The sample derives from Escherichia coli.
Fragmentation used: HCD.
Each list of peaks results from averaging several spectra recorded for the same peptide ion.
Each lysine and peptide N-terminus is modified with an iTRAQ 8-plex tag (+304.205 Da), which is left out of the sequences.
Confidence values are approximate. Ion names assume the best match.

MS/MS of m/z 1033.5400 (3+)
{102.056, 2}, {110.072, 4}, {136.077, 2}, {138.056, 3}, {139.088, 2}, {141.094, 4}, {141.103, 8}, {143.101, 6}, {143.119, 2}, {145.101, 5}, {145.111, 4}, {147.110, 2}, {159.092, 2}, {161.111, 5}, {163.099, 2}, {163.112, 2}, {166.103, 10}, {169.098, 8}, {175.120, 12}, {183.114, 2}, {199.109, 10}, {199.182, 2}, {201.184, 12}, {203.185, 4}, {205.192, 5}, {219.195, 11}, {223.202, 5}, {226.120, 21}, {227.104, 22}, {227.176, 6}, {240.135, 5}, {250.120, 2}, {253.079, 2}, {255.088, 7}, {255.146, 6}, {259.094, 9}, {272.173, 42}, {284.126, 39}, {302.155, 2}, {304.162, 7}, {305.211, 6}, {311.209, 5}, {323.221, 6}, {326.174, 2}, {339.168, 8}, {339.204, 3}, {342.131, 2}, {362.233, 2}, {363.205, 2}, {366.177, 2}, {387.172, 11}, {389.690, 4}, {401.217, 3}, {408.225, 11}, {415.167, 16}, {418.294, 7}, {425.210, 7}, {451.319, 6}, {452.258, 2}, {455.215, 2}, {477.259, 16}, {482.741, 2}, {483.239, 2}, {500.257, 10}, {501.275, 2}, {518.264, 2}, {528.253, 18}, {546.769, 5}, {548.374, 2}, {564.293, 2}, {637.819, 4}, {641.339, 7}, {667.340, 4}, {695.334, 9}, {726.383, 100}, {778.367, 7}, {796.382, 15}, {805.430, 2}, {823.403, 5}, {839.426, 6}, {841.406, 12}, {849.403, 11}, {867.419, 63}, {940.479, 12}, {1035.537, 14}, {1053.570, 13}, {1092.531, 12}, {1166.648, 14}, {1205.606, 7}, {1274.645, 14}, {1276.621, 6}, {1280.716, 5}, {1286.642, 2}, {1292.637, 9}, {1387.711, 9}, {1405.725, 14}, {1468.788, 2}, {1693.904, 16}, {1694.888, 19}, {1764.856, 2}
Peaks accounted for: 102.06 imm(E); 141.10 int(AP-CO); 169.10 int(AP); 175.12 y1; 199.11 int(PE-CO); 199.18 int(II-CO); 226.12 int(PAG); 227.10 int(PE); 227.18 int(II); 240.14 int(APA); 255.15 y2-NH3; 272.17 y2; 284.13 int(PEG); 302.16 int(GMI); 305.21 whole tag; 326.17 int(PEV); 339.20 int(PAGL); 342.13 int(DPE); 362.23 b1; 401.22 y3; 415.17 int(PEGM); 455.22 int(PEVE); 477.26 b2; 518.26 y9-H2O(2+); 528.25 int(PEGMI); 564.29 b3; 641.34 int(PEGMII); 667.34 a4; 695.33 b4; 726.38 y6; 778.37 b5-H2O; 796.38 b5; 823.40 y7-H2O; 839.43 a6; 841.41 y7; 849.40 b6-H2O; 867.42 b6; 940.48 y8; 1035.54 b8; 1053.57 y9; 1092.53 b9; 1166.65 y10; 1205.61 b10; 1274.65 b11-H2O; 1292.64 b11; 1387.71 b12-H2O; 1405.73 b12; 1693.90 y15; 1694.89 y15 iso1
First choice: GDSMTAPAGLSIPEGMIILVDPEVEPR [confident]
Modifications: only the fixed ones | Formula: C128[13C]7H224N33[15N]O44S2 | Calculated monoisotopic mass: 3097.5982 Da | Share of listed intensity explained: 73% | Backbone bonds with an ion: 19 of 26